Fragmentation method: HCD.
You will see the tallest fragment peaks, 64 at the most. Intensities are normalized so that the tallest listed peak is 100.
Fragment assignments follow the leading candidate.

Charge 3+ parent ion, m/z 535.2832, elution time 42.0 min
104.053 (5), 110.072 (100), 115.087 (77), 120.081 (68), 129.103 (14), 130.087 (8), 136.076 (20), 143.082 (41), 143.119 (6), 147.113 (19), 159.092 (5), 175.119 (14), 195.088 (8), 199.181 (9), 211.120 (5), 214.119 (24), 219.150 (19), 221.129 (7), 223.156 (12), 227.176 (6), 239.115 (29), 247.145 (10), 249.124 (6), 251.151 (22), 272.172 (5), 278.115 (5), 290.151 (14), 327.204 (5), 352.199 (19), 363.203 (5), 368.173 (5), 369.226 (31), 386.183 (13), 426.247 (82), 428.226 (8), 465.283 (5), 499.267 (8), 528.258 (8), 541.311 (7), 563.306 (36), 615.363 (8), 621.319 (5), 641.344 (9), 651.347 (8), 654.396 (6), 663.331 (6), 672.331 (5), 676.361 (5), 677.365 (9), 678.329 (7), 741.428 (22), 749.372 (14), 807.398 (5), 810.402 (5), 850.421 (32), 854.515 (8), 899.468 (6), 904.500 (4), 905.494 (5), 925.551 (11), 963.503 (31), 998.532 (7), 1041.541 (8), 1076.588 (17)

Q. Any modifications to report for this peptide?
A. Yes - carbamylation on the N-terminus.

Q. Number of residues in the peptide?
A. 14 residues.

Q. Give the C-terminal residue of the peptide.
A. Arginine [R].

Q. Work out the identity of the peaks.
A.
mz,ion
110.072,immonium H
426.247,y4
115.087,a1
120.081,immonium F
143.082,b1
563.306,y5
850.421,y8
963.503,y9
369.226,y3
239.115,int. TH
251.151,int. HL
352.199,y3-NH3
1076.588,y10
290.151,b2
749.372,y7
175.119,y1
386.183,int. FTH
223.156,int. HL-CO
199.181,int. LL-CO
641.344,b5
499.267,int. FTHL
528.258,b4
1041.541,b9
195.088,int. HG
678.329,y6
221.129,int. FT-CO
249.124,int. FT
227.176,int. LL
368.173,int. FTH-H2O
211.120,int. TH-CO
465.283,int. THLL
363.203,a3
272.172,y2

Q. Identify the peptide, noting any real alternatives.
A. [Carbamyl]-VFTHLLTADHGPPR [almost certain, 99%]

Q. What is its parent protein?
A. UPF0598 protein C8orf82 (C8orf82, Q6P1X6), residues 113 to 126.

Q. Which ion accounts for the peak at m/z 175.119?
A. m/z 175.119 is labelled y1, which refers to the last residue (R), charge 1+.